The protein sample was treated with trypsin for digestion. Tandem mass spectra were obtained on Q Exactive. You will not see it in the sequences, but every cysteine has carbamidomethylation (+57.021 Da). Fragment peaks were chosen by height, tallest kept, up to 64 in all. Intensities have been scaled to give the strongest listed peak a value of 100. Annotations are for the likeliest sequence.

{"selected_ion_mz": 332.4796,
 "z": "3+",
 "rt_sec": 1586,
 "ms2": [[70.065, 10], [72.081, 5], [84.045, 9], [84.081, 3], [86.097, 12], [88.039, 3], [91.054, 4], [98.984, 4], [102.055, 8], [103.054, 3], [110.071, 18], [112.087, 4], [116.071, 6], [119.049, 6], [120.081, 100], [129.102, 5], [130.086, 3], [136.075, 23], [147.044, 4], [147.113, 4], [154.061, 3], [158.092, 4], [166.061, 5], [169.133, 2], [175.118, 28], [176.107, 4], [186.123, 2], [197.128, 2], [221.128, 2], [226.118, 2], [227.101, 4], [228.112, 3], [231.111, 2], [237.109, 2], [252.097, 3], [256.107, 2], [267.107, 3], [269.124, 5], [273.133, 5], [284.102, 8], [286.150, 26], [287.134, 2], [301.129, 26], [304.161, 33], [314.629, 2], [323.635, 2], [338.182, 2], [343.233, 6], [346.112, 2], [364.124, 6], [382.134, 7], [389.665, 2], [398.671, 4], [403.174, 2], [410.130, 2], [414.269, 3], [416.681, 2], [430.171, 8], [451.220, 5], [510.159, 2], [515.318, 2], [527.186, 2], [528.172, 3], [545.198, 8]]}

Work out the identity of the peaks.
- y1, 175.118
- y2, 304.161
- y3 2+, 226.118
- y6 2+, 416.681
- b2, 301.129
- b3, 430.171
- b4, 545.198
- y1-NH3, 158.092
- y2-H2O, 286.150
- y2-NH3, 287.134
- b4-H2O, 527.186
- a2, 273.133
- internal HE, 267.107
- internal HED-H2O, 364.124
- internal HED, 382.134
- E-H2O immonium, 84.045
- D immonium, 88.039
- E immonium, 102.055
- H immonium, 110.071
- R-NH3 immonium, 112.087
- F immonium, 120.081
- Y immonium, 136.075

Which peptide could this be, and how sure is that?
YHEDFER
Probability: 99%